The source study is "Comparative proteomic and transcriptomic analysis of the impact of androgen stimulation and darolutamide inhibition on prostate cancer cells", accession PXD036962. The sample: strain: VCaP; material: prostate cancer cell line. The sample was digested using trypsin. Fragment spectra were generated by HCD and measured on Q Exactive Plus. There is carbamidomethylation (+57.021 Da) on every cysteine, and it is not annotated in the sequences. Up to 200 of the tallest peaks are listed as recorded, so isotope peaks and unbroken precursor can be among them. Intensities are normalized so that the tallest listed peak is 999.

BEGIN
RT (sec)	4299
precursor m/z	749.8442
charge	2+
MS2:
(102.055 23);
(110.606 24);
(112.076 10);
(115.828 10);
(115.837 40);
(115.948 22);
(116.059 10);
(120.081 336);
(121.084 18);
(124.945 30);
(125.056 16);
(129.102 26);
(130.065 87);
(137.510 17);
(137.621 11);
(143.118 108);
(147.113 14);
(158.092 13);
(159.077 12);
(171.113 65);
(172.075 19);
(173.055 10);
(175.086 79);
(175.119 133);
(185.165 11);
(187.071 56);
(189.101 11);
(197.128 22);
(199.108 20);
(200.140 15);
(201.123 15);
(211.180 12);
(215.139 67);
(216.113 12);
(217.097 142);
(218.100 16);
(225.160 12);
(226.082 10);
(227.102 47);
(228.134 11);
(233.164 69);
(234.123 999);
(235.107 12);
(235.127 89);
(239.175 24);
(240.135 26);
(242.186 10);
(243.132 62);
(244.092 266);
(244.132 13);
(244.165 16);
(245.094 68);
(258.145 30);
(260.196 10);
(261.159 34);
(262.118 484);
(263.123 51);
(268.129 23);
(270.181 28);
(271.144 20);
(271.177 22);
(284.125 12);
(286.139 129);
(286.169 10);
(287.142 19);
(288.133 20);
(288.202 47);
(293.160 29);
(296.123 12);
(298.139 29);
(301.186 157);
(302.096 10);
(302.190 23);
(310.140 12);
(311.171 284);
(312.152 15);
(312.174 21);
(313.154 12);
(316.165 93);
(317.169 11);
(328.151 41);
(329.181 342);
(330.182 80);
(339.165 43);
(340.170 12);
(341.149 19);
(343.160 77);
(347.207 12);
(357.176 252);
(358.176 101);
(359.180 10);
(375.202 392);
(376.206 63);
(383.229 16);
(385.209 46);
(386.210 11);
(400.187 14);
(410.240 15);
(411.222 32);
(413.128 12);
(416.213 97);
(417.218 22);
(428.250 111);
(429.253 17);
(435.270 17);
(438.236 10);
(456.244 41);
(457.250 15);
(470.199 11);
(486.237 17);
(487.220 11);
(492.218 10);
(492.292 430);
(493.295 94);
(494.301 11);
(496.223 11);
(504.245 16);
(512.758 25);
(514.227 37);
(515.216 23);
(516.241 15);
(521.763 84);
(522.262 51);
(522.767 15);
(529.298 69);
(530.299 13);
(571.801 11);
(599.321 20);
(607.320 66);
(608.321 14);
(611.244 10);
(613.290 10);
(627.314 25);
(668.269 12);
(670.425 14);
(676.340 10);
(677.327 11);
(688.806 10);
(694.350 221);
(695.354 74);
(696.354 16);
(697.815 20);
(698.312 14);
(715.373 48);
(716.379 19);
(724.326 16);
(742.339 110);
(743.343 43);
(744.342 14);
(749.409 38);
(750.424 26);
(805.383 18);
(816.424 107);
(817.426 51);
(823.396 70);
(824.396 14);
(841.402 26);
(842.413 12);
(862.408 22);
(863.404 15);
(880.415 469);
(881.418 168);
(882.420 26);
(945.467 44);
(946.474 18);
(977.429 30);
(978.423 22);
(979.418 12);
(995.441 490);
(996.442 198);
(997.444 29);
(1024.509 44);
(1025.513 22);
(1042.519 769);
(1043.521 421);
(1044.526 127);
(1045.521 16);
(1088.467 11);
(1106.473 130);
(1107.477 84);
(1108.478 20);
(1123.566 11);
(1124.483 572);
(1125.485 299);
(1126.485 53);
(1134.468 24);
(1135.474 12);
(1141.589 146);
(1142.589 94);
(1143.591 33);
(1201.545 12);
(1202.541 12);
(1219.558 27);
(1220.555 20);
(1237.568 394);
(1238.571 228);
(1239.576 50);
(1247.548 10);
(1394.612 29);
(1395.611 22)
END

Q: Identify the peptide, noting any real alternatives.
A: NFLEDGESDGFLR
Confidence: very strong, 99%

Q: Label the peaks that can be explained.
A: imm(E) (102.055), imm(F) (120.081), imm(F) iso1 (121.084), y1-NH3 (158.092), int. DG (173.055), y1 (175.119), int. LE-CO (215.139), int. FL-CO (233.164), a2 (234.123), a2 iso1 (235.127), int. LE (243.132), int. FL (261.159), b2 (262.118), b2 iso1 (263.123), y2-NH3 (271.177), y2 (288.202), int. EDG (302.096), y6-NH3++ (339.165), a3 (347.207), b3 (375.202), b3 iso1 (376.206), y3 (435.270), b4-H2O (486.237), b4-NH3 (487.220), y4 (492.292), y4 iso1 (493.295), y4 iso2 (494.301), b4 (504.245), y5 (607.320), y5 iso1 (608.321), y6-H2O (676.340), y6-NH3 (677.327), y6 (694.350), y6 iso1 (695.354), y6 iso2 (696.354), y7-H2O (805.383), y7 (823.396), y7 iso1 (824.396), y8-H2O (862.408), y8-H2O iso1 (863.404), y8 (880.415), y8 iso1 (881.418), y8 iso2 (882.420), y9-H2O (977.429), y9 (995.441), y9 iso1 (996.442), y9 iso2 (997.444), y10-H2O (1106.473), y10-H2O iso1 (1107.477), y10-H2O iso2 (1108.478), y10 (1124.483), y10 iso1 (1125.485), y10 iso2 (1126.485), y11-H2O (1219.558), y11-H2O iso1 (1220.555), y11 (1237.568), y11 iso1 (1238.571), y11 iso2 (1239.576)
Probable second peptide in the scan: ADGIVPETWIDGPK, charge 2, m/z 749.38; its peaks: y1 (147.113), b2 (187.071), b3 (244.092), y2 (244.165), y3 (301.186), b4 (357.176), y4 (416.213), b5 (456.244), y5 (529.298), y6 (715.373), y7 (816.424), y8 (945.467), y9 (1042.519), y10 (1141.589)